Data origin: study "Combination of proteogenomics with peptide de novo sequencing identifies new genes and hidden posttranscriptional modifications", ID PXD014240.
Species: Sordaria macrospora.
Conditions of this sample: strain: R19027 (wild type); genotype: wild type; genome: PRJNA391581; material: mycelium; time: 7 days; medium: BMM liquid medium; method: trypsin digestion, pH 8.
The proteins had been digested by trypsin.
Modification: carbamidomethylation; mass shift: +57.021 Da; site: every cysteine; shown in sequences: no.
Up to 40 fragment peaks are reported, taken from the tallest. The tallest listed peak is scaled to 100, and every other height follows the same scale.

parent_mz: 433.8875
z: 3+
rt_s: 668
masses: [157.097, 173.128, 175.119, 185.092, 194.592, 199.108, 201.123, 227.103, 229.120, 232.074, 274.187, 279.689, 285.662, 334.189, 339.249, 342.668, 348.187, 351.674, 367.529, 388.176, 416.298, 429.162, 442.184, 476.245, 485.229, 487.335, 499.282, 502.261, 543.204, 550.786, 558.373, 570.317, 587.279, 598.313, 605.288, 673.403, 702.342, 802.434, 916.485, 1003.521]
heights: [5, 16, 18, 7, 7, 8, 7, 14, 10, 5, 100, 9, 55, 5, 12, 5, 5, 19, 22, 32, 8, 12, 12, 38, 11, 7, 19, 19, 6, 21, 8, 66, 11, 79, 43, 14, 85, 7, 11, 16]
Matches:
  ACRPIPESDVR | 99%
Modified residues: only the fixed ones | Calculated monoisotopic mass: 1298.6401 Da | Mass error: +0.4 ppm | Matched intensity: 65% | Backbone bonds with an ion: 8 of 10 | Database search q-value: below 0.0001 | Protein: Serine/threonine-protein phosphatase (SMACR_00915, A0A8S8ZPH6) | Position in protein: 13-23 | Precursor neutral mass: 1298.641 Da | Order taken from the database: A1-C2, S8-D9
Ion assignments:
m/z 175.119: y(1)
m/z 194.592: b(3)(2+)
m/z 199.108: int. PE-CO
m/z 227.103: int. PE
m/z 232.074: b(2)
m/z 274.187: y(2)
m/z 342.668: y(6)-H2O(2+)
m/z 348.187: b(6)(2+)
m/z 351.674: y(6)(2+)
m/z 388.176: b(3)
m/z 429.162: int. PESD
m/z 476.245: y(4)
m/z 485.229: b(4)
m/z 570.317: a(5)
m/z 587.279: y(5)-H2O
m/z 598.313: b(5)
m/z 605.288: y(5)
m/z 702.342: y(6)
Likely also present: LSPSNEDAAIKR, 3+, precursor 434.23. Ions: b(2) 201.123, y(3) 416.298, y(4) 487.335, y(5) 558.373, y(6) 673.403, y(8) 916.485, y(9) 1003.521